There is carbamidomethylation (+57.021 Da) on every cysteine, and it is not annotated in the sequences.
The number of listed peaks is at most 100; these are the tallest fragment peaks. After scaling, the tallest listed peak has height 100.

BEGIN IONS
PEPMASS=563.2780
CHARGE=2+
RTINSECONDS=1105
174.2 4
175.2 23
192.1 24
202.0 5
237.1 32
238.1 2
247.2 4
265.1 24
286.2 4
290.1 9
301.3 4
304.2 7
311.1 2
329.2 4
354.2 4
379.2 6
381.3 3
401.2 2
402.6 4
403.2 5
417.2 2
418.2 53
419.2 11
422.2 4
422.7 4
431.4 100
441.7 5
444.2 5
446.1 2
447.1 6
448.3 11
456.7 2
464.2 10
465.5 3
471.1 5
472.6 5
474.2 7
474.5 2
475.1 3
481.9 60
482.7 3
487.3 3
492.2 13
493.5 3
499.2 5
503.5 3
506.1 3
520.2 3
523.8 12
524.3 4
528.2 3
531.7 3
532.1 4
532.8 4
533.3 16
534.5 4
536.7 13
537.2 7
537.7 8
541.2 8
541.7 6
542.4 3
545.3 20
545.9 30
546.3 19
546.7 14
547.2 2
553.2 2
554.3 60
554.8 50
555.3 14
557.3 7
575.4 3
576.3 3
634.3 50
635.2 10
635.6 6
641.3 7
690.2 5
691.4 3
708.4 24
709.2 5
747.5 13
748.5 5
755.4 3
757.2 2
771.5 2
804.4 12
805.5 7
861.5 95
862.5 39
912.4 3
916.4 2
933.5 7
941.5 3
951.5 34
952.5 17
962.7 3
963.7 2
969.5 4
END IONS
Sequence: YTGGLTDKDR
Reliability: 99%
Modified residues: none | Chemical formula: C47H76N14O18 | Theoretical neutral mass: 1124.5462 Da | Species: Prymnesium parvum | Specificity: one end was not made by the enzyme | Order not shown by the fragments: none
Annotation: 175.2 is y1 | 237.1 is a2 | 247.2 is b2-H2O | 265.1 is b2 | 290.1 is y2 | 304.2 is b3-H2O | 379.2 is b4 | 401.2 is y3-NH3 | 418.2 is y3 | 419.2 is y3 M+1 | 431.4 is y8++ | 481.9 is y9++ | 492.2 is b5 | 533.3 is y4 | 534.5 is y4 M+1 | 554.3 is parent-H2O++ | 575.4 is b6-H2O | 634.3 is y5 | 635.2 is y5 M+1 | 708.4 is b7 | 709.2 is b7 M+1 | 747.5 is y6 | 748.5 is y6 M+1 | 804.4 is y7 | 805.5 is y7 M+1 | 861.5 is y8 | 862.5 is y8 M+1 | 933.5 is b9-H2O | 951.5 is b9 | 952.5 is b9 M+1

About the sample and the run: The sample under study is from Prymnesium parvum. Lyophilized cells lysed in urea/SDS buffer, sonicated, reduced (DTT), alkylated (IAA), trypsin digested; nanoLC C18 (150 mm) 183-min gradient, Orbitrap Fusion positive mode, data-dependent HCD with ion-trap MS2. Conditions of this sample: strain: 12B1; material: lyophilized cell pellet; extract: tryptic peptides (urea/SDS lysate). Proteolytic enzyme: trypsin. The peptide ions were fragmented by CID; the mass spectrometer was Orbitrap Fusion. Fragment masses are of low resolution, good to about 0.5 m/z.